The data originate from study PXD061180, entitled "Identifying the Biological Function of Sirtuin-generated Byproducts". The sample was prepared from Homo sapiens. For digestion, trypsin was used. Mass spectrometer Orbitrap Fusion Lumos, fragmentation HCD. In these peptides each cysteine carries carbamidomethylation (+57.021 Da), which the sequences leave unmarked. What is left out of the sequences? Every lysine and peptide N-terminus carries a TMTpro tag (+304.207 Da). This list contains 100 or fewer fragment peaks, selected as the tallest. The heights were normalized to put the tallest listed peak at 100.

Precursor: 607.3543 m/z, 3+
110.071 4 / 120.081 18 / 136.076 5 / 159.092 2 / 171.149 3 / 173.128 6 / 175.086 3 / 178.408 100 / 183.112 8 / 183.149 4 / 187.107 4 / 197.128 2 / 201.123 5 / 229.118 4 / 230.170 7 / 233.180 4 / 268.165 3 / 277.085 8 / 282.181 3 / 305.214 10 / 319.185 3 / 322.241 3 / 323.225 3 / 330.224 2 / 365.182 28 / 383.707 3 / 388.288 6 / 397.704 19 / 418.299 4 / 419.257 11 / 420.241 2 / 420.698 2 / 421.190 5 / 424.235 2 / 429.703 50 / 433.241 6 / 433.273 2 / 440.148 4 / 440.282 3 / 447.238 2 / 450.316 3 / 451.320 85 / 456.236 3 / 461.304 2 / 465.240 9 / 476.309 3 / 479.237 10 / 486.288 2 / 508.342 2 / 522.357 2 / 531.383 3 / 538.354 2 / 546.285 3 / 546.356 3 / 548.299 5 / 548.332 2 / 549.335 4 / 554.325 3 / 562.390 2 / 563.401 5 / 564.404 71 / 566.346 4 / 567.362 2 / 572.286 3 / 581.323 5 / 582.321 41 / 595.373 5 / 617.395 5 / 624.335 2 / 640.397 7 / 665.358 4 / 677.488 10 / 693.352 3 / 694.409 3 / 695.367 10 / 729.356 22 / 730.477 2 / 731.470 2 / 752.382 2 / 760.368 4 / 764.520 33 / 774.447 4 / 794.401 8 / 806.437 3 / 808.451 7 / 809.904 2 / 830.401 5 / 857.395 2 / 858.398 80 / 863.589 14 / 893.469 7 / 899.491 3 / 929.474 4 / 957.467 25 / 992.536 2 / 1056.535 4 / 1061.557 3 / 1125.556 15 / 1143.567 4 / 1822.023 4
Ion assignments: 451.320 y1 | 564.404 y2 | 677.488 y3 | 764.520 y4 | 863.589 y5 | 546.356 y7^2+ | 419.257 b1 | 582.321 b2 | 729.356 b3 | 858.398 b4 | 957.467 b5 | 1056.535 b6 | 1143.567 b7 | 665.358 b3-CH4SO | 794.401 b4-CH4SO | 893.469 b5-CH4SO | 992.536 b6-CH4SO | 1125.556 b7-H2O | 554.325 a2 | 830.401 a4 | 929.474 a5 | 173.128 internal SL-CO | 183.112 internal SL-H2O | 187.107 internal VS | 201.123 internal SL | 229.118 internal EV | 277.085 internal M[+15.9949]E | 440.148 internal YM[+15.9949]E | 136.076 imm(Y) | 305.214 whole tag
Candidates: {"NYM[+15.9949]EVVSLLK": "near certain, 99%"}
Modified residues: oxidation on M3; Calculated monoisotopic mass: 1819.0411 Da; Error: +0.0 ppm; Explained intensity: 53%; Bond coverage: 9 of 9; Neutral mass: 1819.041 Da; Cleavage: one end was not made by the enzyme; Order not shown by the fragments: none